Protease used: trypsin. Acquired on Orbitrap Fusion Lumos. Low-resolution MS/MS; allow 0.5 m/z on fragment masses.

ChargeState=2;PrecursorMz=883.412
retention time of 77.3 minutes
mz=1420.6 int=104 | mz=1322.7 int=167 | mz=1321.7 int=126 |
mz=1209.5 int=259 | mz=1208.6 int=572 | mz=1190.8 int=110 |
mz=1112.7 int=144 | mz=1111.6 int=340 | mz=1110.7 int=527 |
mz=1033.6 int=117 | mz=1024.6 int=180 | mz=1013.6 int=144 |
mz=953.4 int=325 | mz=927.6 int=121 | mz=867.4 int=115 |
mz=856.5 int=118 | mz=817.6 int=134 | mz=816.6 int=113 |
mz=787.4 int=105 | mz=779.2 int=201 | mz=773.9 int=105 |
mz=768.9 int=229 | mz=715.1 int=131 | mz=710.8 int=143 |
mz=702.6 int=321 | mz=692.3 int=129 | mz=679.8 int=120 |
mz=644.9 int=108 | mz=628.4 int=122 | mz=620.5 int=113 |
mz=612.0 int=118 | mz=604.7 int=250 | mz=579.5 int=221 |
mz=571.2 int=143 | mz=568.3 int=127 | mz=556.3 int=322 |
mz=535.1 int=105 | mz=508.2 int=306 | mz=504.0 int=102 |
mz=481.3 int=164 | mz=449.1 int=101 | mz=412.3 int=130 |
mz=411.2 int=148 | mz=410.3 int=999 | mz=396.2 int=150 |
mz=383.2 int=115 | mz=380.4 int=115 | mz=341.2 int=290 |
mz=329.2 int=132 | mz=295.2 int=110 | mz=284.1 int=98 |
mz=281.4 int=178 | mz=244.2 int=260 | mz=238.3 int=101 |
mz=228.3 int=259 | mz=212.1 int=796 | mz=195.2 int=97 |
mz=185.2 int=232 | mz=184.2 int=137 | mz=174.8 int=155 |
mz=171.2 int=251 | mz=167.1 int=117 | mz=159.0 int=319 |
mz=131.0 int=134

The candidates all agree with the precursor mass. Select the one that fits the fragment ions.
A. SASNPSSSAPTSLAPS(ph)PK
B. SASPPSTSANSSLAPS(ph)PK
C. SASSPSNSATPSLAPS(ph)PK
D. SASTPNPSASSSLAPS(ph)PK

Option D: SASTPNPSASSSLAPS(ph)PK. Matched fragment ions of the b and y series: 9 for A, 10 for B, 8 for C and 15 for D.

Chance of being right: 0.99
Fragment assignments: a2 = 131.0 | b2 = 159.0 | b3-H2O = 228.3 | y2 = 244.2 | b4-H2O = 329.2 | y4-H3PO4 = 410.3 | y5-H3PO4 = 481.3 | y4 = 508.2 | y11++ = 556.3 | y5 = 579.5 | y12++ = 604.7 | y6 = 692.3 | y7 = 779.2 | y9 = 953.4 | y11-H3PO4 = 1013.6 | y10 = 1024.6 | y12-H3PO4 = 1110.7 | y11 = 1111.6 | y11 M+1 = 1112.7 | y12 = 1208.6 | y12 M+1 = 1209.5 | y14-H3PO4 = 1321.7 | y13 = 1322.7